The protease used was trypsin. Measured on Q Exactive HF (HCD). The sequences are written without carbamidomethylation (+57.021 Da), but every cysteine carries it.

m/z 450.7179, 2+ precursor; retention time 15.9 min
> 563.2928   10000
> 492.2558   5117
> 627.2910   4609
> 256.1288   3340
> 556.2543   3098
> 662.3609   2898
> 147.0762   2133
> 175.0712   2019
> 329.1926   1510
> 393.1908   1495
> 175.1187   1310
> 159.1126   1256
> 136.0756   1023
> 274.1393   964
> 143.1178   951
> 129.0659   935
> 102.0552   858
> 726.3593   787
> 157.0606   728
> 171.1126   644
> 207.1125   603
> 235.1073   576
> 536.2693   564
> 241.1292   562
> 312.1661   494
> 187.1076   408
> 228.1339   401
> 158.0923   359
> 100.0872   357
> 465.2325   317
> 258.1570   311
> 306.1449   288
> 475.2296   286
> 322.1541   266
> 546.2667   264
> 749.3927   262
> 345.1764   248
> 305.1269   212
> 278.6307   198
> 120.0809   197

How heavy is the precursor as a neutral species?
Taking the proton mass 1.00728 off the m/z and then multiplying by 2 gives 899.421 Da.

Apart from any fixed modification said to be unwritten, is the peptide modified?
Yes, the following: oxidation on M7.

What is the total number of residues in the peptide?
8 amino acid residues.

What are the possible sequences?
SSVAYAM[Oxidation]R (confidence 99%)

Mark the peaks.
175.1187 y1+, 322.1541 y2+, 393.1908 y3+, 556.2543 y4+, 278.6307 y4++, 627.2910 y5+, 726.3593 y6+, 175.0712 b2+, 274.1393 b3+, 345.1764 b4+, 158.0923 y1-NH3+, 258.1570 y2-CH4SO+, 305.1269 y2-NH3+, 329.1926 y3-CH4SO+, 492.2558 y4-CH4SO+, 563.2928 y5-CH4SO+, 662.3609 y6-CH4SO+, 749.3927 y7-CH4SO+, 157.0606 b2-H2O+, 256.1288 b3-H2O+, 147.0762 a2+, 143.1178 internal VA-CO, 159.1126 internal SV-CO, 171.1126 internal VA, 187.1076 internal SV, 207.1125 internal AY-CO, 235.1073 internal AY, 306.1449 internal AYA, 136.0756 imm. Y

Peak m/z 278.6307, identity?
That's y4++ at m/z 278.6307, in other words the last 4 residues (YAMR), charge 2+.